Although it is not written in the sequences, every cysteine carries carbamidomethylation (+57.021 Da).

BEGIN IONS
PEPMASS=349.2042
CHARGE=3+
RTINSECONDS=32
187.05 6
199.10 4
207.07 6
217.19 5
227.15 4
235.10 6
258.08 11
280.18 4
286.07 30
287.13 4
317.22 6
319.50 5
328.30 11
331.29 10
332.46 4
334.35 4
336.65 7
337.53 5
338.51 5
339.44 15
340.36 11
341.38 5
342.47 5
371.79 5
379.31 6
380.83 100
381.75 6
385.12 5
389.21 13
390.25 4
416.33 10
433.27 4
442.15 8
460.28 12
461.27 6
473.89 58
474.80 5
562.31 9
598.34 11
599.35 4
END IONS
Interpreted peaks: y4 at 433.27, y4^2 at 217.19, y5 +E at 562.31, y6^2 +V at 331.29, y7^2 +V at 380.83, y8^2 +W at 473.89, b2 +VW at 286.07, b3 +V at 385.12, a2 or y2-NH3 at 258.08
Potential peptides:
- VWVVEGTKK (0.98)
Modifications: none
Elemental formula: C49H80N12O13
Theoretical neutral mass: 1044.5968 Da
Precursor error: -5.7 ppm
Neutral mass: 1044.591 Da

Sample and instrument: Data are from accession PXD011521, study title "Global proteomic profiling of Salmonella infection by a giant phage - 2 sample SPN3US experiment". Proteolysis: trypsin. The measurements were made on LTQ Orbitrap Velos. Fragment m/z values are accurate only to about 0.5.